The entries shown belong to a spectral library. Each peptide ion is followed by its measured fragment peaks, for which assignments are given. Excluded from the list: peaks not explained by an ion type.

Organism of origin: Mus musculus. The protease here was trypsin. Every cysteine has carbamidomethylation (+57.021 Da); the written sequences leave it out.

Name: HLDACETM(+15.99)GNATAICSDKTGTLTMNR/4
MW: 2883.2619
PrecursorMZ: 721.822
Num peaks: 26
102.055 40 Imm-E
110.072 100 Imm-H
159.076 37 TG internal
175.119 51 y1
187.071 66 DA internal
187.144 44 TL-CO internal
215.139 65 TL internal
251.150 60 b2
405.165 58 b7-H2O 2+
437.213 40 b4
521.248 38 y4
597.245 73 b5
692.321 95 y12 2+
726.286 80 b6
748.862 73 y13 2+
784.377 99 y14 2+
792.406 56 y7
809.324 70 b7-H2O
827.343 60 b7
834.905 95 y15 2+
870.427 74 y16 2+
893.451 66 y8
947.448 36 y18-NH3 2+
955.958 75 y18 2+
1223.595 35 y11
1383.633 46 y12
Probability: 0.99